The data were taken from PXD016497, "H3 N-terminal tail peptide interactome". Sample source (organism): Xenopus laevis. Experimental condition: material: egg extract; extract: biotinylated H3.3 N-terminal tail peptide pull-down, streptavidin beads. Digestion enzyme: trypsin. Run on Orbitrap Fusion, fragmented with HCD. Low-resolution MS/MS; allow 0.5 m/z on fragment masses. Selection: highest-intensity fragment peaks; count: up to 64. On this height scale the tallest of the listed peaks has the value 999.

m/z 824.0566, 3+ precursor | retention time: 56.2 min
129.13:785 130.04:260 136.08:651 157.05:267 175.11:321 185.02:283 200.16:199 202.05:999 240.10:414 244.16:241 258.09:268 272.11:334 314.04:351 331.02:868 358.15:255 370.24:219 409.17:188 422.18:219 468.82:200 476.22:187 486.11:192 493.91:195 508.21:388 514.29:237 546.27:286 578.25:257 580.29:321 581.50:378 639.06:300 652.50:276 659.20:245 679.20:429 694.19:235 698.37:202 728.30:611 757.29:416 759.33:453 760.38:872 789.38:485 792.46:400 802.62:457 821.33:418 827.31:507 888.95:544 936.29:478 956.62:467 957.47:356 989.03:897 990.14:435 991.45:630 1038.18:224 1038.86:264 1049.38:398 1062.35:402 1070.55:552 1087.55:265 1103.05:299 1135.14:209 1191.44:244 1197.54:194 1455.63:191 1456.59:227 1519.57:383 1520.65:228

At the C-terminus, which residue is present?
Arginine, symbol R.

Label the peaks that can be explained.
y1 +R (175.11), y4 +KQM[Oxidation] (578.25), y6 +QD (821.33), y7 +D (936.29), y8 +L (1049.38), y12 (1519.57), y12^2 (760.38), y14^2 +EK (888.95), y16^2 +SI (989.03), y17^2 +Y (1070.55), y18^2 +E (1135.14), y18^3 (757.29), b2 +SN (202.05), b3 +E (331.02), b6 +YSI (694.19), b8^2 +EK (476.22), y1-H2O (157.05), b2-NH3 (185.02), b3-NH3 (314.04), y7^2 or y11-H2O^3 (468.82), imm Y (136.08), y12 13C (1520.65)

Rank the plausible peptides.
  SNEYSIEKPMEILDQDKQM[Oxidation]R	almost certain, 99%

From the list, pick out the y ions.
y1, y4, y6, y7, y8, y12, y14, y16, y17 and y18.